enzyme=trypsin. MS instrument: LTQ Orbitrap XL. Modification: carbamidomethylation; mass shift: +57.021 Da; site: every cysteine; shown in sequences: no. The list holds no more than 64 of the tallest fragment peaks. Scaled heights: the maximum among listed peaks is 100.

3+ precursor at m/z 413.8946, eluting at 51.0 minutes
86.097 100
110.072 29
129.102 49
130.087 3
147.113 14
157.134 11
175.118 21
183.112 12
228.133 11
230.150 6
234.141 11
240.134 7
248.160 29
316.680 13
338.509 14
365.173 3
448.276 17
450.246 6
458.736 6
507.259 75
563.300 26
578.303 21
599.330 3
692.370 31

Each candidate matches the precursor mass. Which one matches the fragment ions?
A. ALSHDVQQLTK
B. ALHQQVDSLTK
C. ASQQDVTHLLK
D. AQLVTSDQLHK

ALHQQVDSLTK, option B.

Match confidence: 0.99
What each peak is:
86.097 → immonium L/I
110.072 → immonium H
129.102 → y1-H2O
130.087 → y1-NH3
147.113 → y1
157.134 → a2
228.133 → internal QV
230.150 → y2-H2O
248.160 → y2
448.276 → y4
450.246 → b4
563.300 → y5
578.303 → b5